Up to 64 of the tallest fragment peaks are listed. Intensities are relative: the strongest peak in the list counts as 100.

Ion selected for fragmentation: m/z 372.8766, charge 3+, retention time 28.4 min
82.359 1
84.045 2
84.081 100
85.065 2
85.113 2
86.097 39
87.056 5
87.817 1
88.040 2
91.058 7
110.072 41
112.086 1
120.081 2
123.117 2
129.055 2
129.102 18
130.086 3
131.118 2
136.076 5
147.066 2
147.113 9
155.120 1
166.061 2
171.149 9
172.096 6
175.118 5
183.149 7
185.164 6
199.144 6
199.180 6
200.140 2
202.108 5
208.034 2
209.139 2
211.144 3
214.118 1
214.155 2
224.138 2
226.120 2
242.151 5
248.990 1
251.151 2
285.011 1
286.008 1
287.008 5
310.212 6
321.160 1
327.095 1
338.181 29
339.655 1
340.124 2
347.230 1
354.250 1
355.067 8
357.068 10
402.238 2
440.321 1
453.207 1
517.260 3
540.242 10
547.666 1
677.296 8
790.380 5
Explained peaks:
175.118,y1
338.181,y2
453.207,y3
540.242,y4
677.296,y5
790.380,y6
440.321,b4
211.144,b2-NH3
310.212,b3-NH3
340.124,HSD internal
84.081,K-NH3 immonium
86.097,L/I immonium
88.040,D immonium
110.072,H immonium
112.086,R-NH3 immonium
136.076,Y immonium
Peptide candidates:
  KVVIHSDYR (confident, 99%)
PTMs: none | Monoisotopic mass: 1115.6087 Da | Error: -0.7 ppm | Matched intensity: 61% | Cleavages seen: 6 of 8 | Neutral mass: 1115.608 Da

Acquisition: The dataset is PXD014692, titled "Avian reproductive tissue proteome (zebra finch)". Species: Taeniopygia guttata. The sample: run type: fraction series; extract: RIPA buffer protein extract, SDS-PAGE in-gel tryptic digest. The sample was digested using trypsin. Spectra were recorded on Q Exactive using HCD fragmentation.